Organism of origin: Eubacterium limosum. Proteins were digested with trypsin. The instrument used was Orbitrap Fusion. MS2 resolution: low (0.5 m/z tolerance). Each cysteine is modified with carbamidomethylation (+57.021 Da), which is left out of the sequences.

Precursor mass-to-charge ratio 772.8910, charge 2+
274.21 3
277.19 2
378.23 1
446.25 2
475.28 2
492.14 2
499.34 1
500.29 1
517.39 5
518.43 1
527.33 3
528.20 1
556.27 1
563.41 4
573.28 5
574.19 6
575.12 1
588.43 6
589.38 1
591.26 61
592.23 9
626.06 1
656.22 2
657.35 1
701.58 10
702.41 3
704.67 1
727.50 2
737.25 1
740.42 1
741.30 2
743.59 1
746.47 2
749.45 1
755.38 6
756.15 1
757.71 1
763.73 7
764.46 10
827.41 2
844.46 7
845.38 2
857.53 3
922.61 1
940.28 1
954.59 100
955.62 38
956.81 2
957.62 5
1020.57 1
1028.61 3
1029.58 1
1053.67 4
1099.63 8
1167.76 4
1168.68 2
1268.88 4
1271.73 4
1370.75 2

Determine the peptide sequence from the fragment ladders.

Charge 2+ and m/z 772.8910 put the neutral mass of the precursor at 1543.767 Da.

The y ions, taken from the C-terminus, build up from water plus a proton (19.018):
y2 274.21: +255.19 = a gap that could be R + V
y4 446.25: +172.04 = a gap that could be A + T, or D + G
y5 517.39: +71.14 = A
y6 588.43: +71.04 = A
y7 701.58: +113.15 = L/I
y ion 857.53: +155.95 = a gap that could be R, or G + V
y ion 954.59: +97.06 = P
y ion 1053.67: +99.08 = V
y ion 1167.76: +114.09 = N
y ion 1268.88: +101.12 = T
Subtract the last y ion from the whole peptide (MH+): 275.89 = a gap that could be E + F, or E + M(+15.99), or L/I + Y

b series, reading in from the N-terminus, initial value a proton (1.007):
b ion 492.14: +491.13 = unidentified residues
b ion 591.26: +99.12 = V
b ion 844.46: +253.20 = a gap that could be P + R
b ion 957.62: +113.16 = L/I
b ion 1028.61: +70.99 = A
b ion 1099.63: +71.02 = A
b ion 1271.73: +172.10 = a gap that could be A + T, or D + G
b ion 1370.75: +99.02 = V
Going from the last b ion to the whole peptide (MH+ minus water): 156.01 = R

That gives [275.89 Da]TNVP[155.95 Da]LAA[172.10 Da]VR; these steps do not settle the rest. Each L may be isoleucine.

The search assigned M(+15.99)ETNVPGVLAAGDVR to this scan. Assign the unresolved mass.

- M(+15.99)E: calculated 276.078, observed 275.89
- GV: calculated 156.090, observed 155.95
- GD: calculated 172.048, observed 172.10
Calculated mass 1543.766 Da; observed 1543.767 Da.

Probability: 99%
Ions assigned:
ion	m/z
y10+	954.59
b5+	591.26
y10+ isotope	955.62
y7+	701.58
b5+ isotope	592.23
b11+	1099.63
b8+	844.46
b5-NH3+	574.19
y6+	588.43
b5-H2O+	573.28
y5+	517.39
b9+	957.62
y11+	1053.67
y12+	1167.76
y13+	1268.88
a5+	563.41
b13+	1271.73
y2+	274.21
b10+	1028.61
y11++	527.33
y7+ isotope	702.41
y9+	857.53
b4+	492.14
y4+	446.25
b14+	1370.75
b8+ isotope	845.38
y12+ isotope	1168.68
b10+ isotope	1029.58
y6+ isotope	589.38
b5-NH3+ isotope	575.12
y5+ isotope	518.43